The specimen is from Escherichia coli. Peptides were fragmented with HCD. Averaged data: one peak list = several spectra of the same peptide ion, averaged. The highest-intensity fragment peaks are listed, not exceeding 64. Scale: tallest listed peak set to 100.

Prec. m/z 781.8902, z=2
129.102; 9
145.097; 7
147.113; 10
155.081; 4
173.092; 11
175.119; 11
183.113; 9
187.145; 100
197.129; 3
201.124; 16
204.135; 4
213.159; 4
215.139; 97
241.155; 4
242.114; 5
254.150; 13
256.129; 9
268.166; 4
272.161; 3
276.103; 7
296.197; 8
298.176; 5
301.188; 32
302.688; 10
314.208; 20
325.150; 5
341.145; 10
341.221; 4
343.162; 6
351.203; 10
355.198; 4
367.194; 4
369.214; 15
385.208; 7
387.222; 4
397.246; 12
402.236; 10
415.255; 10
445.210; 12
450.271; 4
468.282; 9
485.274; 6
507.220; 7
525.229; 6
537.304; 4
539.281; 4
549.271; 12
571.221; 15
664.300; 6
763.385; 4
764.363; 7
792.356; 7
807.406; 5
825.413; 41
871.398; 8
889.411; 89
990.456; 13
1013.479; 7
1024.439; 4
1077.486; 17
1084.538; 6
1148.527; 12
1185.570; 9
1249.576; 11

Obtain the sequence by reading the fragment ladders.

The uncharged mass of the precursor at m/z 781.8902 (2+) is 1561.766 Da.

Reading the y ions from the C-terminus, with water plus a proton (19.018) as the start:
y1 147.113: +128.095 = K
y2 204.135: +57.022 = G
y3 301.188: +97.053 = P
y4 402.236: +101.048 = T
y5 549.271: +147.035 = M(+15.99)
y6 664.300: +115.029 = D
y ion 792.356: +128.056 = tentatively Q, or A + G, order unknown
y ion 889.411: +97.055 = P
y ion 990.456: +101.045 = T
y ion 1077.486: +87.030 = S
y ion 1148.527: +71.041 = A
y ion 1249.576: +101.049 = T
Gap from the last y ion to MH+: 313.20 = an open gap

Take a proton (1.007) as the start and read the b series from the N-terminus:
b2 215.139: +214.132 = tentatively L/I + T, order unknown
b3 314.208: +99.069 = V
b4 415.255: +101.047 = T

From these steps alone: [214.132]VTASTP[128.056]DM[Oxidation]TPGK.

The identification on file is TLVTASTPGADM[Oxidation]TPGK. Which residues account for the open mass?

TL weighs 214.132, for the gap of 214.132.
GA weighs 128.059, for the gap of 128.056.
Peptide mass: 1561.766 Da (calculated).

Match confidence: 0.99
Identified fragments: 147.113 [y1] | 204.135 [y2] | 301.188 [y3] | 402.236 [y4] | 549.271 [y5] | 664.300 [y6] | 792.356 [y8] | 889.411 [y9] | 445.210 [y9^2] | 990.456 [y10] | 1077.486 [y11] | 1148.527 [y12] | 1249.576 [y13] | 215.139 [b2] | 314.208 [b3] | 415.255 [b4] | 129.102 [y1-H2O] | 385.208 [y4-NH3] | 485.274 [y5-CH4SO] | 825.413 [y9-CH4SO] | 871.398 [y9-H2O] | 1013.479 [y11-CH4SO] | 1084.538 [y12-CH4SO] | 1185.570 [y13-CH4SO] | 197.129 [b2-H2O] | 296.197 [b3-H2O] | 397.246 [b4-H2O] | 468.282 [b5-H2O] | 187.145 [a2] | 145.097 [int TA-CO] | 155.081 [int PG] | 173.092 [int TA] | 183.113 [int VT-H2O] | 201.124 [int VT] | 213.159 [int LV] | 254.150 [int VTA-H2O] | 256.129 [int TPG] | 272.161 [int VTA] | 341.145 [int PGAD] | 343.162 [int STPG]